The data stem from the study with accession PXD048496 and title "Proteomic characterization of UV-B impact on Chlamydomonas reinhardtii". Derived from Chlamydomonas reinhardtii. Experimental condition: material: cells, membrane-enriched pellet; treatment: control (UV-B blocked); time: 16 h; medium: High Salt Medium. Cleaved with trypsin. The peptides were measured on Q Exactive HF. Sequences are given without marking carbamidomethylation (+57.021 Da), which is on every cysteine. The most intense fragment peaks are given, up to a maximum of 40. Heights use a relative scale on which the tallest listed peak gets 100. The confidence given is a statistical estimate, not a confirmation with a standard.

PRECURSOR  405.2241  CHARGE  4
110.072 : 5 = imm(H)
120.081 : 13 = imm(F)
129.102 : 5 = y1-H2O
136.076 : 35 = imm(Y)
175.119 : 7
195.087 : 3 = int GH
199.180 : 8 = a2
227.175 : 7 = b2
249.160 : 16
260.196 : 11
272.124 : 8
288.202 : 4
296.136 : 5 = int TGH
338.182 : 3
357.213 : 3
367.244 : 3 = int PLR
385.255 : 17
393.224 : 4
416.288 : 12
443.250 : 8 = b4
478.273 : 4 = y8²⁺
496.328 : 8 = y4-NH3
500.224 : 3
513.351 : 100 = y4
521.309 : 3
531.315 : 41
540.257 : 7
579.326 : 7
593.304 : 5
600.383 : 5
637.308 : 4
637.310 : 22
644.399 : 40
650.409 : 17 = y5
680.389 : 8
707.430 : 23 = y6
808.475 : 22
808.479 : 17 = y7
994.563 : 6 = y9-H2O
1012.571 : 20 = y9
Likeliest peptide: ILTDYGFTGHPLRK 99%
Modifications: none; Elemental formula: C75H116N20O20; Calculated monoisotopic mass: 1616.8675 Da; Precursor error: -0.1 ppm; Explained intensity: 53%; Residues whose order the peaks leave open: T3-D4, P11-K14